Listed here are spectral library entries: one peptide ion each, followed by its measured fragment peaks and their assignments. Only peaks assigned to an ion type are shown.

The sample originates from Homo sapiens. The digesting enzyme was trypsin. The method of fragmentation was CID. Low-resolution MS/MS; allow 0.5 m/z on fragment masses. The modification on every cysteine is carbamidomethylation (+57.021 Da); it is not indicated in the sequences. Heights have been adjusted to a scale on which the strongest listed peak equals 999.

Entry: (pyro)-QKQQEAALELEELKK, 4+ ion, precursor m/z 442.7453
147.14	127	y1
323.99	131	y5²⁺
380.55	999	y6²⁺
388.43	204	y3
389.41	64	y3 13C
496.53	529	b4 or b9-H2O²⁺
499.46	148	y4-H2O
501.50	330	y8²⁺
517.32	584	y4
518.36	182	y4 13C
536.84	396	y9²⁺
572.59	615	y10²⁺
637.18	144	y11²⁺
646.51	457	y5
647.49	185	y5 13C
691.08	152	b12²⁺
759.57	129	y6
760.60	63	y6 13C
Confidence: 0.98